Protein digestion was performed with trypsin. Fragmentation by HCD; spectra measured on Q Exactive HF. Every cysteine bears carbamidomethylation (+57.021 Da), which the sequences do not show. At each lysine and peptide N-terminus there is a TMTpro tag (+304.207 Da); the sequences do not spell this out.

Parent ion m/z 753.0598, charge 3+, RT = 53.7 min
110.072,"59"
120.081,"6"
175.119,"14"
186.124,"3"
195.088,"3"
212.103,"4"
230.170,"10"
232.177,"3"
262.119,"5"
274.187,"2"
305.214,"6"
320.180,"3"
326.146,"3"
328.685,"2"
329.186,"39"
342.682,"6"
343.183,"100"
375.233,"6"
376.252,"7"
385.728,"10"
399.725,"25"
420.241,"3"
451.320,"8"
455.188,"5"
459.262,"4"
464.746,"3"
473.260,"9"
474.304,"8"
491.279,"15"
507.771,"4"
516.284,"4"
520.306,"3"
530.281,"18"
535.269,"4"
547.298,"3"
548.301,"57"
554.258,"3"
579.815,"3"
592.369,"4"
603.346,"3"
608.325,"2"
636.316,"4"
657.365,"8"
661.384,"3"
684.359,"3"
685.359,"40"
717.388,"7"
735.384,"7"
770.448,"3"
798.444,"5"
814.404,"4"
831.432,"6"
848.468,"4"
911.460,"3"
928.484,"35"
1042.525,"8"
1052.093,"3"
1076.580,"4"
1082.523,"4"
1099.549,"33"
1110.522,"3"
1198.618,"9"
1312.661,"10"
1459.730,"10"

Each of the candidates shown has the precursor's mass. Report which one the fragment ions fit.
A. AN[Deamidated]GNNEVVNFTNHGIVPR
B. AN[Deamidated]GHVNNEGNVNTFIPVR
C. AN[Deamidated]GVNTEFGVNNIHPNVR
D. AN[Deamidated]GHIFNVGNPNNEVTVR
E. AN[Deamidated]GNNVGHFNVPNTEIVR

The answer is D. Totals of matched b and y ions: 5 for A, 8 for B, 5 for C, 25 for D and 6 for E.

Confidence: firm, 99%
Identified fragments: y1 (175.119), y2 (274.187), y3 (375.233), y4 (474.304), y5 (603.346), y6 (717.388), y7 (831.432), y8 (928.484), y8²⁺ (464.746), y9 (1042.525), y10 (1099.549), y11 (1198.618), y12 (1312.661), y13 (1459.730), b1 (376.252), b2 (491.279), b3 (548.301), b4 (685.359), b4²⁺ (343.183), b5 (798.444), b5²⁺ (399.725), b6²⁺ (473.260), b7²⁺ (530.281), b8²⁺ (579.815), b9²⁺ (608.325), y7-NH3 (814.404), y8-NH3 (911.460), y10-NH3 (1082.523), a3 (520.306), a4 (657.365), a5 (770.448), int(GH) (195.088), int(NP) (212.103), int(FN) (262.119), int(NPN) (326.146), int(PNNE) (455.188), int(PNNEV) (554.258), immonium H (110.072), immonium F (120.081), tag ion (305.214)